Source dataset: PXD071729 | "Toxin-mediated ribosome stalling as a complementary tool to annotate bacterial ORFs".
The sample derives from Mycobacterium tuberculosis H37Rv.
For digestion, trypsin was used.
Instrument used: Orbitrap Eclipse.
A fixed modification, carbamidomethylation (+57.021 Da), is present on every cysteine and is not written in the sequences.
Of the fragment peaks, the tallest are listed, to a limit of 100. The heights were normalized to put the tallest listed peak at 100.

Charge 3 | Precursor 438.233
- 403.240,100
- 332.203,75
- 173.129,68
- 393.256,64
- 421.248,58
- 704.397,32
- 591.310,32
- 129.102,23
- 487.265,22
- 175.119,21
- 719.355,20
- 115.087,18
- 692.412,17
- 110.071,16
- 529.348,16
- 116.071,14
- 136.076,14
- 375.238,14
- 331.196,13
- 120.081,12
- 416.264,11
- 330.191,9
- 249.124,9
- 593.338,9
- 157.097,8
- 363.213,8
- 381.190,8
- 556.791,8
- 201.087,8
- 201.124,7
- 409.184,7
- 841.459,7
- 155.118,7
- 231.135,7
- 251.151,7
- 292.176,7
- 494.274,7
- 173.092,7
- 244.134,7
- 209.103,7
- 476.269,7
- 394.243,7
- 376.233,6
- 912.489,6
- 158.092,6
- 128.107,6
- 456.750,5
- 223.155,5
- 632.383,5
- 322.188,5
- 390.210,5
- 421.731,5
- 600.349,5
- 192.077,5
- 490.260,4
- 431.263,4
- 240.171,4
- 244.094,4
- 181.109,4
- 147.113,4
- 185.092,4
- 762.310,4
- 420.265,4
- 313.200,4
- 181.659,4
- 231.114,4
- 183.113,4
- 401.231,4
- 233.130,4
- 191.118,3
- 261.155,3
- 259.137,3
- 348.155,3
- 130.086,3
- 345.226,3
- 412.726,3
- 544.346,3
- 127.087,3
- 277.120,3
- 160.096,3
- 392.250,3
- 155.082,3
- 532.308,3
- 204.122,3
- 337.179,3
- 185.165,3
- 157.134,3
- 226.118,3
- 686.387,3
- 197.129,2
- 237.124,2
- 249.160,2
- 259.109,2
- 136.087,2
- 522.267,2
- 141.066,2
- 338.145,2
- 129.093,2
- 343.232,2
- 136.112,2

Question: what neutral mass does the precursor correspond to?
It comes to 1311.677 Da, via (m/z − 1.00728) × 3.

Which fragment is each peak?
173.129 a2
704.397 y6
591.310 y5
175.119 y1
110.071 immonium H
375.238 y3
556.791 y10 2+
201.124 b2
409.184 internal AEAH
841.459 y7
912.489 y8
158.092 y1-NH3
456.750 y8 2+
322.188 internal AHL
490.260 y4
183.113 b2-H2O
259.137 y2-NH3
686.387 y6-H2O
237.124 y4-NH3 2+
338.145 internal EAH

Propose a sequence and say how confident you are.
SIAEAHLTDVTR
P(correct): 0.99
Likely interfering peptide: SPYLAAVR/2 at m/z 438.75, with b2 185.092, y3 345.226, b3 348.155, y4 416.264, y5 529.348, y6 692.412